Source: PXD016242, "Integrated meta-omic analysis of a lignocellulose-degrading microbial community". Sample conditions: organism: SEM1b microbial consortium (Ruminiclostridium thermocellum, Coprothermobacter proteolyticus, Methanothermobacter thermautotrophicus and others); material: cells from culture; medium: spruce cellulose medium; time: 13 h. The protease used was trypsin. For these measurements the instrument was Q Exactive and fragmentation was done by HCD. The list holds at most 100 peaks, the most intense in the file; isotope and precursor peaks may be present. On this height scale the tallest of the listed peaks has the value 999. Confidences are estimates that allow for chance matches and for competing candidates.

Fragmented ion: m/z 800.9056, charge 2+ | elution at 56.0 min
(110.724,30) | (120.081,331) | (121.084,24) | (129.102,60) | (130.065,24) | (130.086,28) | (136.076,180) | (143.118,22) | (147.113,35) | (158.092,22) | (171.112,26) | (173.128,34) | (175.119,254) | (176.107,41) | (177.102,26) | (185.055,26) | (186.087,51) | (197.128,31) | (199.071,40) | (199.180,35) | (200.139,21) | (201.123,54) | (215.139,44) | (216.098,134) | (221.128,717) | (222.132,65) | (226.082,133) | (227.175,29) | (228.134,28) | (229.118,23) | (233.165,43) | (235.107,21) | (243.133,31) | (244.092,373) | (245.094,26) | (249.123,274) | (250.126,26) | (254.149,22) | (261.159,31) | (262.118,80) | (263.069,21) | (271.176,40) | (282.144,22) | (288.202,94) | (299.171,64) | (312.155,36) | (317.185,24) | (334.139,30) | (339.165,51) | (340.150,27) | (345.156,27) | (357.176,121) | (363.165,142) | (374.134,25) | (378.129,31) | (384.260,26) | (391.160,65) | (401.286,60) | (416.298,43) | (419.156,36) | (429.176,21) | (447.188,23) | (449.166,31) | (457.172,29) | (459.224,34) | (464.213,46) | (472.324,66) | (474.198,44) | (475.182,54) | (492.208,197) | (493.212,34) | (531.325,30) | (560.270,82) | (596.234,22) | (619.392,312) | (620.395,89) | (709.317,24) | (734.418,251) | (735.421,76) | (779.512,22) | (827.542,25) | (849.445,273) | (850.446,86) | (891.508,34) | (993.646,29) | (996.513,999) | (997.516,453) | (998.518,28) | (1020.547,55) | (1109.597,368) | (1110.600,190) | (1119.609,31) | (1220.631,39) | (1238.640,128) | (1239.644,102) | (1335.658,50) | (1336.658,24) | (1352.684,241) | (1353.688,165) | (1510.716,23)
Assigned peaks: 175.119 -> y1 +R, 288.202 -> y2 +I, 401.286 -> y3 +L, 472.324 -> y4 +A, 619.392 -> y5 +F, 734.418 -> y6 +D, 849.445 -> y7 +D, 996.513 -> y8 +F, 1109.597 -> y9 +I, 1238.640 -> y10 +E, 1352.684 -> y11 +N, 249.123 -> b2 +TF, 363.165 -> b3 +N, 492.208 -> b4 +E, 158.092 -> y1-17, 271.176 -> y2-17, 384.260 -> y3-17, 1220.631 -> y10-18, 1335.658 -> y11-17, 345.156 -> b3-18, 474.198 -> b4-18, 475.182 -> b4-17, 221.128 -> a2, 464.213 -> a4, 199.180 -> int LI-28, 215.139 -> int EI-28, 216.098 -> int NE-28, 226.082 -> int NE-18, 227.175 -> int LI, 233.165 -> int IF-28, 243.133 -> int EI, 244.092 -> int NE, 261.159 -> int IF, 262.118 -> int FN, 334.139 -> int DFA, 339.165 -> int NEI-18, 357.176 -> int NEI, 378.129 -> int FDD, 391.160 -> int FNE, 449.166 -> int DDFA, 120.081 -> F immonium, 121.084 -> F immonium isotope, 222.132 -> a2 isotope, 245.094 -> int NE isotope, 250.126 -> b2 isotope, 493.212 -> b4 isotope, 620.395 -> y5 isotope, 735.421 -> y6 isotope, 850.446 -> y7 isotope, 997.516 -> y8 isotope, 998.518 -> y8 2nd isotope, 1110.600 -> y9 isotope, 1239.644 -> y10 isotope, 1336.658 -> y11-17 isotope, 1353.688 -> y11 isotope
Proposed peptide: TFNEIFDDFALIR, 99%
Chemical formula: C75H109N17O22
Theoretical neutral mass: 1599.7933 Da
Precursor error: +2.1 ppm
Share of listed intensity explained: 83%
Cleavages seen: 11 of 12
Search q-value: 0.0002
Protein match: CRISPR-associated RAMP protein Csx10 (Cthe_2053, A3DH31)
Protein positions: 381-393
Organism: Acetivibrio thermocellus